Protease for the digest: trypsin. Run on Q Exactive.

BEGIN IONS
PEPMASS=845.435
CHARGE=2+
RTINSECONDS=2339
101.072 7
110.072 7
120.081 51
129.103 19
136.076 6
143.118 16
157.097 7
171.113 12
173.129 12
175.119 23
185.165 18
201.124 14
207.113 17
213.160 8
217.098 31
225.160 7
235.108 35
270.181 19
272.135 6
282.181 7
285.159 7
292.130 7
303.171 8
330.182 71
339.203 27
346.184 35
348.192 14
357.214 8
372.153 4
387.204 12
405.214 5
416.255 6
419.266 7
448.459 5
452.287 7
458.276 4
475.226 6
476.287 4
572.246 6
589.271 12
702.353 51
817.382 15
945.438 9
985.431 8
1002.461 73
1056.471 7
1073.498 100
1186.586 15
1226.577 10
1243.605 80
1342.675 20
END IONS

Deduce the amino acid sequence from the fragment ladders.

Converting the precursor at m/z 845.435 (2+) to neutral mass gives 1688.855 Da.

y ions: C-terminus first, starting mass water plus a proton (19.018):
y1 175.119: +156.101 = R
y3 346.184: +171.065 = perhaps G + N (order unknown)
y4 475.226: +129.042 = E
y5 589.271: +114.045 = N
y6 702.353: +113.082 = L/I
y7 817.382: +115.029 = D
y8 945.438: +128.056 = Q
y9 1002.461: +57.023 = G
y10 1073.498: +71.037 = A
y11 1186.586: +113.088 = L/I
y12 1243.605: +57.019 = G
y13 1342.675: +99.070 = V
From the last y ion up to MH+: 347.19 = a stretch of undetermined residues

Reading from the N-terminal end, the b series starts at a proton (1.007):
b2 235.108: +234.101 = perhaps A + Y, or F + S, or H + P (order unknown)
b3 348.192: +113.084 = L/I

Result: (234.101 Da)LVGLAGQDLNE(171.065 Da)R, incomplete where a mass is shown. Any L could be I.

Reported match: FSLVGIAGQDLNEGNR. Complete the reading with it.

Gap 234.101 -> FS (234.100)
Gap 171.065 -> GN (171.064)
Peptide mass: 1688.848 Da (calculated).

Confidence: 99%
Labelled peaks: 101.072 [Q immonium], 120.081 [F immonium], 129.103 [internal-VG-CO], 143.118 [internal-GI-CO], 157.097 [internal-VG], 171.113 [internal-GI], 173.129 [internal-SL-CO], 175.119 [y(1)], 185.165 [internal-LV-CO], 201.124 [internal-SL], 207.113 [a(2)], 213.160 [internal-LV], 217.098 [b(2)-H2O], 235.108 [b(2)], 270.181 [internal-LVG], 272.135 [y(2)-NH3], 330.182 [b(3)-H2O], 346.184 [y(3)], 348.192 [b(3)], 357.214 [internal-SLVG], 372.153 [internal-AGQD], 475.226 [y(4)], 572.246 [y(5)-NH3], 589.271 [y(5)], 702.353 [y(6)], 817.382 [y(7)], 945.438 [y(8)], 985.431 [y(9)-NH3], 1002.461 [y(9)], 1056.471 [y(10)-NH3], 1073.498 [y(10)], 1186.586 [y(11)], 1226.577 [y(12)-NH3], 1243.605 [y(12)], 1342.675 [y(13)]